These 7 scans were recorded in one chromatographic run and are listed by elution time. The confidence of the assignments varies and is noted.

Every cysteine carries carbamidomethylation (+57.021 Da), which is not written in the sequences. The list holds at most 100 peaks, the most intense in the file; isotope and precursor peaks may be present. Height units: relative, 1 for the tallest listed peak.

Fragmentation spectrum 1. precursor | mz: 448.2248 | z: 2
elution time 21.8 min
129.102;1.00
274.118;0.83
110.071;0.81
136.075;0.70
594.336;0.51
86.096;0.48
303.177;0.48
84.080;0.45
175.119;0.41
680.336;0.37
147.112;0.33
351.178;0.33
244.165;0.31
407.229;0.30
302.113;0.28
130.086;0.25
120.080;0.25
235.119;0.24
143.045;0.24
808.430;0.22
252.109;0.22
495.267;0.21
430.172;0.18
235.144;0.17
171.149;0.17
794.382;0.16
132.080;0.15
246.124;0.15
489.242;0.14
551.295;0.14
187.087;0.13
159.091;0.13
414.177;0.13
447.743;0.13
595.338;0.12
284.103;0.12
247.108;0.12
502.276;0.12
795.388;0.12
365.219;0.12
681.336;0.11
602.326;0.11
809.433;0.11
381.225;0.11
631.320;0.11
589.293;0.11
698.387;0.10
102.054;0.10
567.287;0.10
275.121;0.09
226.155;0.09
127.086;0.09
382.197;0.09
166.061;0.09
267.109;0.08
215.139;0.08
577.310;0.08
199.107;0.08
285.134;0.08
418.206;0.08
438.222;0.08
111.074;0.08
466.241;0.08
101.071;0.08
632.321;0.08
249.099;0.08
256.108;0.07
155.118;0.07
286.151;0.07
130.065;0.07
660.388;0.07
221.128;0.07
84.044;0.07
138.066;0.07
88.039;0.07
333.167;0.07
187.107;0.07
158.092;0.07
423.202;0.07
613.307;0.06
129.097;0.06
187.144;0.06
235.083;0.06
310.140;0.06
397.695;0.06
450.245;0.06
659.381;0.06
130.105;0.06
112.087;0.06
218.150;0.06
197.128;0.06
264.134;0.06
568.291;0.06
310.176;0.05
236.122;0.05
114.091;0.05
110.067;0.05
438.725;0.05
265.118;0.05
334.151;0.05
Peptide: DWVNHPK, 85%
Calculated monoisotopic mass: 894.4348 Da | Mass error: +0.3 ppm | Neutral mass: 894.435 Da
What each peak is:
| m/z | ion |
|---|---|
| 129.102 | y1-H2O |
| 274.118 | a2 |
| 110.071 | immonium H |
| 594.336 | y5 |
| 84.080 | immonium K-NH3 |
| 147.112 | y1 |
| 351.178 | int VNH |
| 244.165 | y2 |
| 302.113 | b2 |
| 130.086 | y1-NH3 |
| 495.267 | y4 |
| 159.091 | immonium W |
| 595.338 | y5+i |
| 284.103 | b2-H2O |
| 381.225 | y3 |
| 275.121 | a2+i |
| 226.155 | y2-H2O |
| 382.197 | y6-NH3(2+) |
| 577.310 | y5-NH3 |
| 111.074 | immonium H+i |
| 88.039 | a1 |
| 130.105 | y1-H2O+i |

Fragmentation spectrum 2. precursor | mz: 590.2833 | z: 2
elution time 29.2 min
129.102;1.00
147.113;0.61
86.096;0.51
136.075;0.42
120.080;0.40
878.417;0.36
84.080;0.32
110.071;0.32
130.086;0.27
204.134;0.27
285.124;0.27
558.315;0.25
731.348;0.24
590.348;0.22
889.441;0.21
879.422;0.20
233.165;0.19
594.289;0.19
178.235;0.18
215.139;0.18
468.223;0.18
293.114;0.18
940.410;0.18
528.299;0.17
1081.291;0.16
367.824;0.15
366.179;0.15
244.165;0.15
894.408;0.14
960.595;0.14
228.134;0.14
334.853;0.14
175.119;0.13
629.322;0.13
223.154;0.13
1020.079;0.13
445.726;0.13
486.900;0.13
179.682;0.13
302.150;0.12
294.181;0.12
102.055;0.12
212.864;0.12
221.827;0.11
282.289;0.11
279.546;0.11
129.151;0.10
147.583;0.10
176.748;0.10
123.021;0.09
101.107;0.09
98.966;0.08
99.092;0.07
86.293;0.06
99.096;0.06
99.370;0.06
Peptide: no peptide assigned
Neutral mass: 1178.552 Da

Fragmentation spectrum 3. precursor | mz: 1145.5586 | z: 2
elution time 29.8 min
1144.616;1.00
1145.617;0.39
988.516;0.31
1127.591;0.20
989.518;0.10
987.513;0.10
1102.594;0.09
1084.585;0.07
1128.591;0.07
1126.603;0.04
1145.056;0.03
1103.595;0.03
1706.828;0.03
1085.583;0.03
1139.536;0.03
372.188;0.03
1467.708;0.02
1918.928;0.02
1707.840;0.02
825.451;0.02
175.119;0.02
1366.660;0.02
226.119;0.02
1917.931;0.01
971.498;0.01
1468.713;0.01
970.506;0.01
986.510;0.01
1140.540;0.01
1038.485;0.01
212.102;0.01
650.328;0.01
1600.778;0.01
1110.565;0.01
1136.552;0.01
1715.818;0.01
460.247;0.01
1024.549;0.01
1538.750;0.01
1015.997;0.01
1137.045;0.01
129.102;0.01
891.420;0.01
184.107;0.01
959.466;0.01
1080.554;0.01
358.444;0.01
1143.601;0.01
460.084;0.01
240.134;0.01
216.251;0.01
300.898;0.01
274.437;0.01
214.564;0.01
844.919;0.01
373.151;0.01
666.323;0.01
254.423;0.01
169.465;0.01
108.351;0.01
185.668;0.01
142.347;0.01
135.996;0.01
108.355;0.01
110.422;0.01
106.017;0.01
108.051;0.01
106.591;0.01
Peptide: NKEPNPAATNITFTSENPSTR selected as M+1, 90%
Calculated monoisotopic mass: 2288.1033 Da | Neutral mass: 2289.103 Da (M+1 peak)
What each peak is:
| m/z | ion |
|---|---|
| 1145.056 | precursor(2+) |
| 1706.828 | y16 |
| 1139.536 | y10 |
| 372.188 | b3 |
| 1467.708 | y13 |
| 1918.928 | y18+i |
| 1707.840 | y16+i |
| 175.119 | y1 |
| 1366.660 | y12 |
| 226.119 | b2-NH3 |
| 1917.931 | y18 |
| 1468.713 | y13+i |
| 1140.540 | y10+i |
| 1038.485 | y9 |
| 1136.552 | precursor-NH3(2+) |
| 1715.818 | b16 |
| 460.247 | y4 |
| 1538.750 | y14 |
| 1137.045 | precursor-NH3(2+)+i |
| 891.420 | y8 |
| 959.466 | y18(2+) |
| 844.919 | y16-H2O(2+) |

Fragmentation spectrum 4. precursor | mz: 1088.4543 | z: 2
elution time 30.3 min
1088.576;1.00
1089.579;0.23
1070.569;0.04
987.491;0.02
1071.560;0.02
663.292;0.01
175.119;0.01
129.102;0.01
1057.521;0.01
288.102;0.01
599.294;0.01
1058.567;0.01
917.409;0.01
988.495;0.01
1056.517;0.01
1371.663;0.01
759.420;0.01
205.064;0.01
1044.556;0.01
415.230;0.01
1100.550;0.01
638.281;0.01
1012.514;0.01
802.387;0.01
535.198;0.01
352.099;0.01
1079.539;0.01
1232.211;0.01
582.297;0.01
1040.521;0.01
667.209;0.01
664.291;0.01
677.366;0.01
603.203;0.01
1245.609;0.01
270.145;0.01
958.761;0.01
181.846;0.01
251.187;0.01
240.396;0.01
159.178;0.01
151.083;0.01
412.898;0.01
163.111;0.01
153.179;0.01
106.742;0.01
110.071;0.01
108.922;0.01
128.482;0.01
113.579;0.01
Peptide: none found
Neutral mass: 2174.894 Da

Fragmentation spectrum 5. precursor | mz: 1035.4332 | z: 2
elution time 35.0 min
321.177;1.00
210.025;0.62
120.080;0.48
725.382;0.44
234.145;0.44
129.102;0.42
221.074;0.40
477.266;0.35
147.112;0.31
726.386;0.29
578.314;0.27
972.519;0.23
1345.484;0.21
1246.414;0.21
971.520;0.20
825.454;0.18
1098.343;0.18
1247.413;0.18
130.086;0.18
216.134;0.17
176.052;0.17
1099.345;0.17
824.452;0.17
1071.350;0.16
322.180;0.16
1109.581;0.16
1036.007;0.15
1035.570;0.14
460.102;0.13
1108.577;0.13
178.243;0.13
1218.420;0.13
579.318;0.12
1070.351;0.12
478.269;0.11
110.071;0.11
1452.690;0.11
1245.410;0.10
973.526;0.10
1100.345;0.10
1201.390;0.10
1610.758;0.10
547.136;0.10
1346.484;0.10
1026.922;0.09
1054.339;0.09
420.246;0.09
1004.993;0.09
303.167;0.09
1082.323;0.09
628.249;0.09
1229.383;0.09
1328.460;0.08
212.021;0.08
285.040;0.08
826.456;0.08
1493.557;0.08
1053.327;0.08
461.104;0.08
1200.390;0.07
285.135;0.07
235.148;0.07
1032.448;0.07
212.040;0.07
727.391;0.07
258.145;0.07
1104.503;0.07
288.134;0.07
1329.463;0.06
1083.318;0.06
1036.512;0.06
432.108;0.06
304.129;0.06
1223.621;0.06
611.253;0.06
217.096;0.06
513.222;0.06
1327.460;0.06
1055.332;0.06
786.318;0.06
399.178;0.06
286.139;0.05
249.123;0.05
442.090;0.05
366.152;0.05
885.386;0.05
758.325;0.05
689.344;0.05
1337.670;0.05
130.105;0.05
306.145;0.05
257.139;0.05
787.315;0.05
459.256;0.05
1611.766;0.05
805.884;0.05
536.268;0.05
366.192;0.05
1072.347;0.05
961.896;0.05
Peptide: CDFDNVM[Oxidation]NSM[Oxidation]KEIYGSK, 25%
Neutral mass: 2068.852 Da
What each peak is:
| m/z | ion |
|---|---|
| 120.080 | immonium F |
| 234.145 | y2 |
| 129.102 | y1-H2O |
| 147.112 | y1 |
| 1246.414 | b10 |
| 1247.413 | b10+i |
| 130.086 | y1-NH3 |
| 216.134 | y2-H2O |
| 824.452 | y7 |
| 1218.420 | a10 |
| 1026.922 | precursor-NH3(2+) |
| 1229.383 | b10-NH3 |
| 235.148 | y2+i |
| 130.105 | y1-H2O+i |

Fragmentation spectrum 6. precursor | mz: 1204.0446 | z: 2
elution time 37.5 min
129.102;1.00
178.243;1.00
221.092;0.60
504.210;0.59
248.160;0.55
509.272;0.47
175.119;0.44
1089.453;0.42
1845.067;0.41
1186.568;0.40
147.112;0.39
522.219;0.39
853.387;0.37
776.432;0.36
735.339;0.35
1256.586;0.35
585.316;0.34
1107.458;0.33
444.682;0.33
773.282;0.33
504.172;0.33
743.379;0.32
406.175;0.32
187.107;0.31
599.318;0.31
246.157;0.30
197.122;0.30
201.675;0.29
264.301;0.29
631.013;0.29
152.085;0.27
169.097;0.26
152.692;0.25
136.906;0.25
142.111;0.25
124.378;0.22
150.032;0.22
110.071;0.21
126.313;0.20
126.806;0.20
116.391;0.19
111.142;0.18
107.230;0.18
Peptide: unassigned
Neutral mass: 2406.075 Da

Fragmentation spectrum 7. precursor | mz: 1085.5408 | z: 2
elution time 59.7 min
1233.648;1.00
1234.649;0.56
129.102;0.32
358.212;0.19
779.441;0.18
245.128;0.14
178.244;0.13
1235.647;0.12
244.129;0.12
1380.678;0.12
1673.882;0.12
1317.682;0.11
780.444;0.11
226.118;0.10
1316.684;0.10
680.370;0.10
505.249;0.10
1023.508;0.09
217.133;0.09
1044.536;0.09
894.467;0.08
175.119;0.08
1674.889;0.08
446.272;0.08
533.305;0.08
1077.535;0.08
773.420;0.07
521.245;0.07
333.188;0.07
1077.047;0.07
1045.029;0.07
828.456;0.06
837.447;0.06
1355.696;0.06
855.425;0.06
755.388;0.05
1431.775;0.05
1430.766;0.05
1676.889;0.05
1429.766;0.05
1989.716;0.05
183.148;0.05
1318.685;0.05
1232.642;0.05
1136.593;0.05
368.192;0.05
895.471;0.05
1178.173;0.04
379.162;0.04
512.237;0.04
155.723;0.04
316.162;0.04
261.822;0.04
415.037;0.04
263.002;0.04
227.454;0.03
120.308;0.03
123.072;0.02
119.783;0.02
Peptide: no peptide assigned
Neutral mass: 2169.067 Da

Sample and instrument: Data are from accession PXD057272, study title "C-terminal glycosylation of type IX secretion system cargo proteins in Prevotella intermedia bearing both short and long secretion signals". Taxonomy: Prevotella intermedia ATCC 25611 = DSM 20706. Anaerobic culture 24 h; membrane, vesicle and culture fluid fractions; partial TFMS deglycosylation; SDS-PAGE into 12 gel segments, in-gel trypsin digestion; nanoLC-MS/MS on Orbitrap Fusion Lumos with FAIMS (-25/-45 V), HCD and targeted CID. Conditions of this sample: strain: ATCC 25611; medium: brain-heart infusion and tryptic soy broth with hemin, vitamin K and cysteine; time: 24 h growth. Enzyme: trypsin. Instrument used: Orbitrap Fusion Lumos.